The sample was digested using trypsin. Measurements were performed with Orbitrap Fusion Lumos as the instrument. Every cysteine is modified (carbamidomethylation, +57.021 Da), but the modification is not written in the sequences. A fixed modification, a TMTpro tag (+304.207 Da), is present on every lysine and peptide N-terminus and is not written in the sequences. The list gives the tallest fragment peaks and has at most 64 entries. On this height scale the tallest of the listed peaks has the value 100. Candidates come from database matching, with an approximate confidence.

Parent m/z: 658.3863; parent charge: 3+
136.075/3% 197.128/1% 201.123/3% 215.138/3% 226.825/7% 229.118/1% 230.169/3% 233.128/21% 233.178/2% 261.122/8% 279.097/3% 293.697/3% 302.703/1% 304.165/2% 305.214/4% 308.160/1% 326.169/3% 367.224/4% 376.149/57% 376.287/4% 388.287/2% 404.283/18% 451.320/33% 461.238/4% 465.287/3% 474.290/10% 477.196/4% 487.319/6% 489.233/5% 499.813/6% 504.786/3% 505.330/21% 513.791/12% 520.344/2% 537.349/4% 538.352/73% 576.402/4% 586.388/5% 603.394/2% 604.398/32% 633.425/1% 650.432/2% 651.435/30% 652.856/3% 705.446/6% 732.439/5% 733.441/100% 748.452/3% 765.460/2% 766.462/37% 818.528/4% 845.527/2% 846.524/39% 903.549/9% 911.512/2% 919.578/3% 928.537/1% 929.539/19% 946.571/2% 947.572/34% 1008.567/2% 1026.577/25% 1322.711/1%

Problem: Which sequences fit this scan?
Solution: VTVELTPYDLSK
Match confidence: almost certain

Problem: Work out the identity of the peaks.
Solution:
733.441 b4
538.352 y2
376.149 internal-PYD
846.524 b5
766.462 y4
947.572 b6
451.320 y1
604.398 b3
651.435 y3
1026.577 y6
505.330 b2
233.128 internal-PY-CO
404.283 b1
513.791 y6²⁺
261.122 internal-PY
487.319 b2-H2O
705.446 a4
489.233 internal-PYDL
586.388 b3-H2O
305.214 intact tag
376.287 a1
818.528 a5
477.196 internal-TPYD
576.402 a3
136.075 imm Y
215.138 internal-LT
919.578 a6
201.123 internal-TV
748.452 y4-H2O
279.097 internal-YD
504.786 y6-H2O²⁺
520.344 y2-H2O
1008.567 y6-H2O
911.512 y5-H2O
1322.711 b9
633.425 y3-H2O
197.128 internal-LT-H2O
229.118 internal-VE

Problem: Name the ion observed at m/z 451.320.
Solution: Assignment for m/z 451.320: y1, i.e. the last residue (K), charge 1+.

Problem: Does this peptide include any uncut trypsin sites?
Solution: The peptide contains none.

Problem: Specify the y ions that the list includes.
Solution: y1, y2, y3, y4 and y6.

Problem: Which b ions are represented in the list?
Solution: b1, b2, b3, b4, b5, b6 and b9.